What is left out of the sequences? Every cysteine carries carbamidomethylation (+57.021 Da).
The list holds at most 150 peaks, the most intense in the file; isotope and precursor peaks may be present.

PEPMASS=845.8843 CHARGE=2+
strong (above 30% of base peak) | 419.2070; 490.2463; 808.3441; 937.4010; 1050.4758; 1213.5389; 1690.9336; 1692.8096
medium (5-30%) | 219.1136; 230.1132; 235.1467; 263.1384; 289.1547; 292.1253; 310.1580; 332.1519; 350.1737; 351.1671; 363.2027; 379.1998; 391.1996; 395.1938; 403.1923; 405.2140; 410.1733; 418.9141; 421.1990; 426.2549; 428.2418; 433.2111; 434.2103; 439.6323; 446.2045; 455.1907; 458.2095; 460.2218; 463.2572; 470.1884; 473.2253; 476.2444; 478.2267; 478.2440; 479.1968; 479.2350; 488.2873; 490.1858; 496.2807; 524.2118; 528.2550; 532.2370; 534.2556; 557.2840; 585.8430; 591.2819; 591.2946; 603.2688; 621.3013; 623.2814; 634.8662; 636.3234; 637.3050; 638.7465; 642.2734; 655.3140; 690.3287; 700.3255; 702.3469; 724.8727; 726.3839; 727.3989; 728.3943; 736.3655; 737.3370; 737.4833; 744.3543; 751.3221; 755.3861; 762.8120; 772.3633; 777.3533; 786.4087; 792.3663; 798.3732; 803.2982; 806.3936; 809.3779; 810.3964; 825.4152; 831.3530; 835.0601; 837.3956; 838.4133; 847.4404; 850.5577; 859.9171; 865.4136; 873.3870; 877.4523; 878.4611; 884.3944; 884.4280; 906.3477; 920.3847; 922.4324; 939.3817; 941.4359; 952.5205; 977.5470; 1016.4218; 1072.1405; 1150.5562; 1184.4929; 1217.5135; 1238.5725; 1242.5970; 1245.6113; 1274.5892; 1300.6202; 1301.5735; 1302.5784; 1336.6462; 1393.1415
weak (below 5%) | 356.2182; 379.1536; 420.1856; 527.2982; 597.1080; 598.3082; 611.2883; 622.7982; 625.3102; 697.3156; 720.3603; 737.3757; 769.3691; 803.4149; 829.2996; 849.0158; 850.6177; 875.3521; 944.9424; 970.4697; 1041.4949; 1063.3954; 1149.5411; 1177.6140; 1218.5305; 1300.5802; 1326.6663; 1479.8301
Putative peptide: GAYVSYLEGCTAPM(+15.99)R
Certainty: near certain
Modified residues: oxidation on M14 | Molecular formula: C72H111N19O24S2 | Matched intensity: 33% | Cleavages seen: 10 of 14 | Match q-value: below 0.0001 | Taxon: Caulobacter vibrioides
Fragment assignments:
y3: 419.21
y4: 490.25
y5: 591.29
y6: 751.32
y7: 808.34
y8: 937.40
y9: 1050.48
y10: 1213.54
y11: 1300.58
y12²⁺: 700.33
b3: 292.13
b4: 391.20
b5: 478.23
y4-NH3: 473.23
y5-CH4SO: 527.30
y8-CH4SO: 873.39
y10-CH4SO: 1149.54
y11-NH3²⁺: 642.27
b5-H2O: 460.22
b6-H2O: 623.28
b7-H2O: 736.37
b8-H2O: 865.41
b9-H2O: 922.43
a4: 363.20
internal-YVS: 350.17
internal-VSYL: 463.26
b7-H2O 13C: 737.38

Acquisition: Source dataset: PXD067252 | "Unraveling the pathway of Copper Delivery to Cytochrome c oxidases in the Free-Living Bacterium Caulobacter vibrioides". The sample was taken from Caulobacter vibrioides NA1000. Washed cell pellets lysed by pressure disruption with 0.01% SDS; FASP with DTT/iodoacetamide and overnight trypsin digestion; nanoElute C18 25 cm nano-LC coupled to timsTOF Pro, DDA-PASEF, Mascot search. Conditions of this sample: strain: NA1000; material: whole cells. The digesting enzyme was trypsin. Acquisition instrument: timsTOF Pro.